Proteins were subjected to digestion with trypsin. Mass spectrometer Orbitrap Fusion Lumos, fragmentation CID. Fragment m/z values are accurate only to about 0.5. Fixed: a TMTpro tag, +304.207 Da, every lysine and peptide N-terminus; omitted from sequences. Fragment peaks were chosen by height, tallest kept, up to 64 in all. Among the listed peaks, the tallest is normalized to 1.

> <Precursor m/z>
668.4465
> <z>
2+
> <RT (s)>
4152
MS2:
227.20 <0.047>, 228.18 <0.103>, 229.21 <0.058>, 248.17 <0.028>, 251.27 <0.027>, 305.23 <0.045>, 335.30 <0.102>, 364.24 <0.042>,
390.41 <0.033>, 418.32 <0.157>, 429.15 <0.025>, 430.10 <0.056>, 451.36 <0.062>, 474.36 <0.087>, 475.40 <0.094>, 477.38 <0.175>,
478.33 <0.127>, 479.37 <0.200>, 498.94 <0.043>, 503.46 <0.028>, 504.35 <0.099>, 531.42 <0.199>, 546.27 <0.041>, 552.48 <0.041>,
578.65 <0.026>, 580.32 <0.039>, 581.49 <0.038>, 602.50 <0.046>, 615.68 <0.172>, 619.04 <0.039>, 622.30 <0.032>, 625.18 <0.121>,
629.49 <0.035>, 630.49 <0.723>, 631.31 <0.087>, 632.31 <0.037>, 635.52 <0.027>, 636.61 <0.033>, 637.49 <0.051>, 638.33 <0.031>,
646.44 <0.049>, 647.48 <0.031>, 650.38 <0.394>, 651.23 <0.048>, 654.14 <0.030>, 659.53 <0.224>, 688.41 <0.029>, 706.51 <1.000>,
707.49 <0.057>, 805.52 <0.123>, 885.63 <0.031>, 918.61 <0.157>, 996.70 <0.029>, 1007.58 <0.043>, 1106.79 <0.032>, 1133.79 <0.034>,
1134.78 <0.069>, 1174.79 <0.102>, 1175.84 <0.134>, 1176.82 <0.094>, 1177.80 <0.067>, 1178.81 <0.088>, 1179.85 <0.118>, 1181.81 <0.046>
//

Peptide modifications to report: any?
None.

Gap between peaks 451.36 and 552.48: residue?
The gap is 101.12, which matches threonine (T), residue mass 101.05.

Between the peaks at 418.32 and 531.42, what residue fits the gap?
The interval measures 113.10 and matches leucine or isoleucine (L/I), residue mass 113.08.

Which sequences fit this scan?
LLVPGTK [highly likely]

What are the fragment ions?
y1 (451.36), y2 (552.48), y4 (706.51), y5 (805.52), y6 (918.61), b1 (418.32), b2 (531.42), b3 (630.49), b6 (885.63), y4-18 (688.41), a1 (390.41), a2 (503.46), a3 (602.50), precursor-18^2+ (659.53), b3 13C (631.31), y4 13C (707.49)